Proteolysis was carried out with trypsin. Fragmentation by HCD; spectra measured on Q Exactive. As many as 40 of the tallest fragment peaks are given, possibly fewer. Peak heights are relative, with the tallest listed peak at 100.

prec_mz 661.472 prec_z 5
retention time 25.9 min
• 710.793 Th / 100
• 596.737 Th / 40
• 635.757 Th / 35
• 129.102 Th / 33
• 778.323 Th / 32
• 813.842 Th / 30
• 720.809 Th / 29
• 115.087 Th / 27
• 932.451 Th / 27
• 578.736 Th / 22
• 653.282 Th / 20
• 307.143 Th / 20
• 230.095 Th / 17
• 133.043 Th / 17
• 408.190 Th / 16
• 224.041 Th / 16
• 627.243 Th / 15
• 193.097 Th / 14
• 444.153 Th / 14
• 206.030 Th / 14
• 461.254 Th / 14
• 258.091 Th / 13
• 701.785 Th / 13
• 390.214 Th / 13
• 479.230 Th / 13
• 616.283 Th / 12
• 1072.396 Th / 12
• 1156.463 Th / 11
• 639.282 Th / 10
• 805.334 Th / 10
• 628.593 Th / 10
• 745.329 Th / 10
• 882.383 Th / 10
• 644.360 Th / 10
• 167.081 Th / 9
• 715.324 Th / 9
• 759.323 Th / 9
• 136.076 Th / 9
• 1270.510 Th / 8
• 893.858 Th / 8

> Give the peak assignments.
307.143 y2, 408.190 y3, 479.230 y4, 616.283 y5, 745.329 y6, 882.383 y7, 1156.463 y10, 578.736 y10²⁺, 1270.510 y11, 635.757 y11²⁺, 720.809 y13²⁺, 778.323 y14²⁺, 813.842 y15²⁺, 893.858 y16²⁺, 628.593 y17³⁺, 715.324 b7, 596.737 b11²⁺, 653.282 b12²⁺, 710.793 b13²⁺, 759.323 b14²⁺, 129.102 y1-H2O, 627.243 y11-NH3²⁺, 805.334 y15-NH3²⁺, 701.785 b13-H2O²⁺, 193.097 a2, 230.095 PC(+57.02)-CO internal, 258.091 PC(+57.02) internal, 444.153 DPC(+57.02)A internal, 133.043 C(cam) immonium, 136.076 Y immonium

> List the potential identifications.
GYKGDGHSC(+57.02)TEIDPC(+57.02)ADGLNGGC(+57.02)HEHATC(+57.02)K, probability 0.99

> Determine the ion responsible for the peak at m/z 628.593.
The m/z 628.593 peak is y17³⁺, meaning the last 17 residues (PCADGLNGGCHEHATCK), charge 3+.

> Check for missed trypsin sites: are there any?
It contains 1, located after K3.